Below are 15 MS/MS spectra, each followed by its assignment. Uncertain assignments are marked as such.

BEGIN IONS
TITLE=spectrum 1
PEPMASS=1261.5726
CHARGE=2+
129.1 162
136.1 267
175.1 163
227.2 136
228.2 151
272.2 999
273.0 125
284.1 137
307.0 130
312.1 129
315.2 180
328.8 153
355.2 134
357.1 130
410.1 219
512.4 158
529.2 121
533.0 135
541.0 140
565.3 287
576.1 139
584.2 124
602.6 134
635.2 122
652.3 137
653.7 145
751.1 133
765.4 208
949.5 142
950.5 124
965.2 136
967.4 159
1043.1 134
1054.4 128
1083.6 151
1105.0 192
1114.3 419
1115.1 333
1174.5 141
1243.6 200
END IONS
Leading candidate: no confident match

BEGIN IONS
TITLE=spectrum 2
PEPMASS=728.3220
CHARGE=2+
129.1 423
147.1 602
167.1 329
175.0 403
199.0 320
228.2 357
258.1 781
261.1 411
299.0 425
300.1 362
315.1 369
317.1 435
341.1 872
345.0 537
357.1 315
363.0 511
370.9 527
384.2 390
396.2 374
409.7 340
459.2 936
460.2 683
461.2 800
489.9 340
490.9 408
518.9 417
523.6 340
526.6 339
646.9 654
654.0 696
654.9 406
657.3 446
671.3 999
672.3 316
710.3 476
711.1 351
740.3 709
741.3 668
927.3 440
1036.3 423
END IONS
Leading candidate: none found

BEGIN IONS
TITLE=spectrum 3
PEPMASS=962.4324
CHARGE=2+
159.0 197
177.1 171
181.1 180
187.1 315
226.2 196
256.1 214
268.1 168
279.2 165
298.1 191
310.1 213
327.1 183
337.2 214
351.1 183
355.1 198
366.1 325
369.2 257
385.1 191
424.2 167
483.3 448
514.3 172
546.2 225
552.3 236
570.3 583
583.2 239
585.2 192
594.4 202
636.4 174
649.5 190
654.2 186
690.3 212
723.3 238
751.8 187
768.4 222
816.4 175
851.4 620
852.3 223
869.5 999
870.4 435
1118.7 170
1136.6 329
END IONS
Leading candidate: none found

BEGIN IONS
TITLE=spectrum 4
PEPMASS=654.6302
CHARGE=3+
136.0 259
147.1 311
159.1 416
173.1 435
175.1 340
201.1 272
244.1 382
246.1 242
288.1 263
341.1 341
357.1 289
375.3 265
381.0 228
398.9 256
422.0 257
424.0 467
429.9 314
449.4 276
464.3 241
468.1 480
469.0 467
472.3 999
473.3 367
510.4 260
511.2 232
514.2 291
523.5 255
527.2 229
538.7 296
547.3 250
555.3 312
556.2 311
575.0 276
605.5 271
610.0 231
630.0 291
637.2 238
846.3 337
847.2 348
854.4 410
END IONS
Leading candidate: LSSWDQAETPGHT[+79.9663]PSLR
Estimated confidence: high
Alternatives: LSSWDQAETPGHTPS[+79.9663]LR (very low); LSSWDQAET[+79.9663]PGHTPSLR (very low)
Molecular formula: C81H125N24O31P | Theoretical neutral mass: 1960.8680 Da | Precursor error: +0.4 ppm | Intensity explained: 41% | Source protein: Splicing factor 3B subunit 1 (Sf3b1, Q99NB9) | Protein positions: 215-231 | Order not fixed by the main ion series: L1-S2, S3-E8, T9-P10, G11-T13, S15-L16
Assigned peaks (best match):
Imm-W 159.1
a2 173.1
y1 175.1
b2 201.1
y2 or b3 288.1
y3 375.3
y8-H3PO4^2 or y7^2 424.0
y4 472.3
y4+i 473.3
y9-H2O^2 514.2
y9^2 523.5
y10-H3PO4^2 538.7
y5-H3PO4 555.3
y7 847.2

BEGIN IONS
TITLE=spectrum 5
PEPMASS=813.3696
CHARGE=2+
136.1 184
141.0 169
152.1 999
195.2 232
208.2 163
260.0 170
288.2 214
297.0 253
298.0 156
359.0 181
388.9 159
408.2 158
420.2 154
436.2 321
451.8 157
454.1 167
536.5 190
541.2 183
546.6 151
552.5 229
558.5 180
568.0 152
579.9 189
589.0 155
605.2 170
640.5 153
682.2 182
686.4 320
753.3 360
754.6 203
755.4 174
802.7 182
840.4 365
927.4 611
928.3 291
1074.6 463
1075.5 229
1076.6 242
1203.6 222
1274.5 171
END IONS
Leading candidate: SS[+79.9663]PAEFSSSQHLLR
Estimated confidence: moderate
Alternatives: S[+79.9663]SPAEFSSSQHLLR (very low)
Source protein: GRB2-associated-binding protein 2 (Gab2, Q9Z1S8) | Protein positions: 142-155
Assigned peaks (best match):
y2 288.2
b5-H3PO4 454.1
y12^2 686.4
y6 753.3
y7 840.4
y8 927.4
y8+i 928.3
y9 1074.6
y9+i 1075.5
y10 1203.6
y11 1274.5

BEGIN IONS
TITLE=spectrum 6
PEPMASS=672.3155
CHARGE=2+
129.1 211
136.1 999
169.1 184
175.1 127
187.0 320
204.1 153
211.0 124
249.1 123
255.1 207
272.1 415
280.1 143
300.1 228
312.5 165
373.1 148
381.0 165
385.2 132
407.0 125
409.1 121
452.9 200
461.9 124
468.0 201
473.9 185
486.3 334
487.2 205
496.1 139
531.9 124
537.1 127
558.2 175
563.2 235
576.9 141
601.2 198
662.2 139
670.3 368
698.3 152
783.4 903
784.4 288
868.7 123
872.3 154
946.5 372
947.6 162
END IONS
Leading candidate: EGLYLS[+79.9663]DTLPR
Estimated confidence: very high
Alternatives: none close
Molecular formula: C56H91N14O22P | Theoretical neutral mass: 1342.6170 Da | Precursor error: -0.4 ppm | Intensity explained: 59% | Source protein: Pleckstrin homology-like domain family B member 2 (Phldb2, Q8K1N2) | Protein positions: 887-897 | Order not fixed by the main ion series: E1-G2, Y4-S6, L9-P10
Assigned peaks:
Imm-Y 136.1
y1 175.1
b2 187.0
y2-NH3 255.1
a3 or y2 272.1
b3 300.1
y3 385.2
y8-H3PO4^2 473.9
y4 486.3
b5-H2O 558.2
y5 601.2
y6-H3PO4 670.3
y7-H3PO4 783.4
y7-H3PO4+i 784.4
y8-H3PO4 946.5
y8-H3PO4+i 947.6

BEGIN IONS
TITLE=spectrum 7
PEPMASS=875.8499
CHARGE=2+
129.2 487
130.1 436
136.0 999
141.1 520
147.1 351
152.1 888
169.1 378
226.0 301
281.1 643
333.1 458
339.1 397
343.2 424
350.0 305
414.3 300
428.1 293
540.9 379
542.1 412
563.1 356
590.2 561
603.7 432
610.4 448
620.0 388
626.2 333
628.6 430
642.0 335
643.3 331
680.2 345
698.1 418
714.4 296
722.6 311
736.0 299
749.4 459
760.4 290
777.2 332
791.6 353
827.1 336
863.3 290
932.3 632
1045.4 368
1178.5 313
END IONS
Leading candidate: AASS[+79.9663]PNLS[+79.9663]NGETESVK
Estimated confidence: moderate
Alternatives: AAS[+79.9663]SPNLS[+79.9663]NGETESVK (very low); AAS[+79.9663]S[+79.9663]PNLSNGETESVK (very low)
Source protein: Mitogen-activated protein kinase kinase kinase kinase 4 (Map4k4, P97820) | Protein positions: 792-807
Assigned peaks (best match):
y1 147.1
y3 333.1
y5 563.1
b6-H2O 590.2
y7 749.4
prec-H3PO4^2 827.1
y8 863.3
y9-H3PO4 932.3
y10-H3PO4 1045.4

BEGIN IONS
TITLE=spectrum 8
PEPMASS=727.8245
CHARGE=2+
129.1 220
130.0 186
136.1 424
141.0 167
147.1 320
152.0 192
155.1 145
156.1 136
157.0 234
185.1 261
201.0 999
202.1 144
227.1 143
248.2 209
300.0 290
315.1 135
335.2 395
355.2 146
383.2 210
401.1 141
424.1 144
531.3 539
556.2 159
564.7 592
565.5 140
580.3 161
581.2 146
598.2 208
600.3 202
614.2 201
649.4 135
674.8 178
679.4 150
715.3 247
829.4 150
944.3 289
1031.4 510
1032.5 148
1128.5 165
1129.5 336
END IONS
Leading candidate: DIPSDTQS[+79.9663]PVSTK
Estimated confidence: high
Alternatives: none close
Molecular formula: C57H96N15O27P | Theoretical neutral mass: 1453.6338 Da | Precursor error: +0.5 ppm | Intensity explained: 55% | Source protein: Myb-binding protein 1A (Mybbp1a, Q7TPV4) | Protein positions: 1157-1169 | Order not fixed by the main ion series: D1-I2, S4-S8, P9-V10
Assigned peaks:
y1-H2O 129.1
y1 147.1
a2 201.0
y2 248.2
y3 335.2
y5 531.3
y11-H3PO4^2 564.7
y10^2 565.5
y6-H3PO4 600.3
y11^2 614.2
y8-H3PO4 829.4
y9-H3PO4 944.3
y10-H3PO4 1031.4
y10-H3PO4+i 1032.5
y11-H3PO4 1128.5
y10 1129.5

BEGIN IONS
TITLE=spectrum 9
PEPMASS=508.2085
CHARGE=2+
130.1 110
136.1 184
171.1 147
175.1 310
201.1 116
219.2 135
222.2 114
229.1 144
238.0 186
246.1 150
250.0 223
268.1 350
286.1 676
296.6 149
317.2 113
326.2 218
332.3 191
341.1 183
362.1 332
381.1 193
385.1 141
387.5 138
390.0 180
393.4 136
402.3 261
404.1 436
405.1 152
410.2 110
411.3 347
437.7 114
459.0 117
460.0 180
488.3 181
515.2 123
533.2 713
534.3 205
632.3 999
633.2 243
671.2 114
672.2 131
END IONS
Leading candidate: S[+79.9663]SEVESAAR
Estimated confidence: low
Alternatives: SS[+79.9663]EVESAAR (low)
Source protein: Probable RNA polymerase II nuclear localization protein SLC7A6OS (Slc7a6os, Q7TPE5) | Protein positions: 32-40
Assigned peaks (best match):
y1 175.1
y2-NH3 229.1
y2 246.1
b3-H3PO4 286.1
y3 317.2
y7^2 381.1
b4-H3PO4 385.1
y4 404.1
y4+i 405.1
y5-H2O 515.2
y5 533.2
y5+i 534.3
y6 632.3
y6+i 633.2
a6 671.2
b7-H3PO4 672.2

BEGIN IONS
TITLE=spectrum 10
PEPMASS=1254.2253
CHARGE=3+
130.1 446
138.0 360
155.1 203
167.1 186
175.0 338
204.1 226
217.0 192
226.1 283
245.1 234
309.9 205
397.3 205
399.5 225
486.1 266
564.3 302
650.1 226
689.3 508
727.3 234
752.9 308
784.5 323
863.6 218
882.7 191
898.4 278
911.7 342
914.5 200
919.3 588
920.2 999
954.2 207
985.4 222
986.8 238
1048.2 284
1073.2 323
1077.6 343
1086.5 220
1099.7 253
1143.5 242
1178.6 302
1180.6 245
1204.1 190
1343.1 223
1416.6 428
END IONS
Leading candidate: unassigned

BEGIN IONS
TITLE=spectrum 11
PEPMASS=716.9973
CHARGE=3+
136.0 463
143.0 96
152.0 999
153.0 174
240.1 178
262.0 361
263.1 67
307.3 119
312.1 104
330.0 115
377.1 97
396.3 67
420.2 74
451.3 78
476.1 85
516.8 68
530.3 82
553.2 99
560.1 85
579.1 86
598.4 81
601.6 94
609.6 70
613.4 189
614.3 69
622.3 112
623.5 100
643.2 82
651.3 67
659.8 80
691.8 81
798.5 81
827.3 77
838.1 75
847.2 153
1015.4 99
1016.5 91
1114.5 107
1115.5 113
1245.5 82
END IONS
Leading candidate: STST[+79.9663]PNVHMVSTTLHVDSR
Estimated confidence: very low
Alternatives: S[+79.9663]TSTPNVHMVSTTLHVDSR (very low); ST[+79.9663]STPNVHMVSTTLHVDSR (very low); STS[+79.9663]TPNVHMVSTTLHVDSR (very low)
Source protein: RAF proto-oncogene serine/threonine-protein kinase (Raf1, Q99N57) | Protein positions: 257-275
Assigned peaks (best match):
y2 262.0
y5^2 307.3
y3 377.1
y4 476.1
y5 613.4
y12^2 691.8
y14^2 798.5
y7 827.3
y15^2 847.2
y9 1015.4
y10 1114.5
y11 1245.5

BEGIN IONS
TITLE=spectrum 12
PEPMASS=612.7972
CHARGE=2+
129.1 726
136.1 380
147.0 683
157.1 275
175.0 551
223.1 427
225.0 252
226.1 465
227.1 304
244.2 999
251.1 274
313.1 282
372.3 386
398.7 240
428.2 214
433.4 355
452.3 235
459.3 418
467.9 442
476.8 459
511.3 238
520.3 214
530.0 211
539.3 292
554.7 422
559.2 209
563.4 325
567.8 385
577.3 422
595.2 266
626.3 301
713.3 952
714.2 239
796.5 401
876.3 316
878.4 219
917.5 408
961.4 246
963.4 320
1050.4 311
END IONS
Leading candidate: SSSS[+79.9663]PEVVKPK
Estimated confidence: very high
Alternatives: none close
Molecular formula: C49H86N13O21P | Theoretical neutral mass: 1223.5799 Da | Precursor error: -0.0 ppm | Intensity explained: 44% | Source protein: Probable JmjC domain-containing histone demethylation protein 2C (Jmjd1c, Q69ZK6) | Protein positions: 457-467 | Order not fixed by the main ion series: S3-S4, P5-V8, P10-K11
Assigned peaks:
y1-H2O 129.1
y1 or a2 147.0
b2-H2O 157.1
b2 175.0
y2-H2O 226.1
y2 244.2
y3 372.3
y7^2 398.7
b5-H3PO4 428.2
y8-H3PO4^2 433.4
y9-H3PO4^2 476.8
y10-H3PO4^2 520.3
y7 796.5
y8 or b9-H2O 963.4
y9 1050.4

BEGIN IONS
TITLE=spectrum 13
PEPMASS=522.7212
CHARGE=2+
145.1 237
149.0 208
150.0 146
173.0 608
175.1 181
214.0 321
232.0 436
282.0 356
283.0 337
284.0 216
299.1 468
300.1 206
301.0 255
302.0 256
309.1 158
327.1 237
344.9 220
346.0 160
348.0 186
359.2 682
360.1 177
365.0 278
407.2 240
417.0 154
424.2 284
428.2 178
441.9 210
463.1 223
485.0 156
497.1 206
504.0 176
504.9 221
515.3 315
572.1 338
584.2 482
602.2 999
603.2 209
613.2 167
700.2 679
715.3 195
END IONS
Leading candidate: SGSISSS[+79.9663]PSR
Estimated confidence: high
Alternatives: SGSISS[+79.9663]SPSR (very low)
Molecular formula: C37H66N13O20P | Theoretical neutral mass: 1043.4285 Da | Precursor error: -0.6 ppm | Intensity explained: 34% | Source protein: Delta(14)-sterol reductase LBR (Lbr, Q3U9G9) | Protein positions: 65-74 | Order not fixed by the main ion series: S1-G2, S6-S7, P8-S9
Assigned peaks (best match):
b2 145.1
y1 175.1
b3-H2O 214.0
b3 232.0
b4-H2O 327.1
y3 359.2
y3+i 360.1
y7^2 407.2
y4-H3PO4 428.2
y5-H3PO4 515.3
y5 613.2
y6 700.2
y7-H3PO4 715.3

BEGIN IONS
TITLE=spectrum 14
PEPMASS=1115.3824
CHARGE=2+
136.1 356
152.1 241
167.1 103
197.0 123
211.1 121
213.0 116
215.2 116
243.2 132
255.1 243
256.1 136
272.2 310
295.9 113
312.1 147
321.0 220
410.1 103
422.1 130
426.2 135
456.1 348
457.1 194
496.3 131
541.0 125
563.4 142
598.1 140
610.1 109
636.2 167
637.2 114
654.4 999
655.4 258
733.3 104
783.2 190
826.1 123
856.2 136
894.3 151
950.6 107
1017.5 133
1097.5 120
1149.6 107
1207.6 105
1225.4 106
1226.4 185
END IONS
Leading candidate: unassigned

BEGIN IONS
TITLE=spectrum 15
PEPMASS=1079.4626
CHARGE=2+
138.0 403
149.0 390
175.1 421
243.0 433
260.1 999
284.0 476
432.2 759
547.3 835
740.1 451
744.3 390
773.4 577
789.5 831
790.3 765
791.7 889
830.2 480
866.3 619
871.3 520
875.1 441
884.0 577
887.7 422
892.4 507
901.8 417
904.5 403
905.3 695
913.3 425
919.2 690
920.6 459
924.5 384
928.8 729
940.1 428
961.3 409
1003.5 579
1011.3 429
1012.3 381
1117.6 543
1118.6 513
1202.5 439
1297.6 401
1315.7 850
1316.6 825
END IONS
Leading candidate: no confident match

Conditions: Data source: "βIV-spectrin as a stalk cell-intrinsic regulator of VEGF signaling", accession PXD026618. Taxon: Mus musculus. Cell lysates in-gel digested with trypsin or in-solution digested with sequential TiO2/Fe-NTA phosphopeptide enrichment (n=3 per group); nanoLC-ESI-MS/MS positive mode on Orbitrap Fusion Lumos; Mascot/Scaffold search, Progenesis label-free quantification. Acquisition was done on Orbitrap Fusion Lumos. The fragment scans are low resolution (about ±0.5 m/z).